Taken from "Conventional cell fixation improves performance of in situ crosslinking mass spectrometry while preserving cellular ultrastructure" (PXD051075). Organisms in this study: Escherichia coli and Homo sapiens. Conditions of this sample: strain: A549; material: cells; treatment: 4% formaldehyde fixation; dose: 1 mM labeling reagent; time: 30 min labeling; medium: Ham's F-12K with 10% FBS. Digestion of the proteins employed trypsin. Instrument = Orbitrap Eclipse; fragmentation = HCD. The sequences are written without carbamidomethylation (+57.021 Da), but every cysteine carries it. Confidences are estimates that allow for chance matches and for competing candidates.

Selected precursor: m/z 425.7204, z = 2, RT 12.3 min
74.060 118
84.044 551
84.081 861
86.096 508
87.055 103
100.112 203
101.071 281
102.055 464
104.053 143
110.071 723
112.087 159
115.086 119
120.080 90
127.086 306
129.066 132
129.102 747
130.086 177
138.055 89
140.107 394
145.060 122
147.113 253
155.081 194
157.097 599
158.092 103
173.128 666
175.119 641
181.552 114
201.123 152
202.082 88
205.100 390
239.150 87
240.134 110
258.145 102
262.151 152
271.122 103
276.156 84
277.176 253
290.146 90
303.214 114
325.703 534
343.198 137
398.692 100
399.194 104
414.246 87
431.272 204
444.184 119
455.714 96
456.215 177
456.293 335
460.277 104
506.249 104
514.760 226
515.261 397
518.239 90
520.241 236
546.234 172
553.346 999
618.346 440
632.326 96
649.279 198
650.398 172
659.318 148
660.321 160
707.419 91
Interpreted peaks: 147.113 = y1, 276.156 = y2, 460.277 = y3, 618.346 = y5, 129.102 = y1-H2O, 130.086 = y1-NH3, 258.145 = y2-H2O, 74.060 = a1, 205.100 = a2, 84.044 = immonium E-H2O, 84.081 = immonium K-NH3, 102.055 = immonium E, 104.053 = immonium M
Best hit: TMSAK(prop)EK, tentative, 40%; another sequence or form, tentative, 60%
Observed mass: 849.426 Da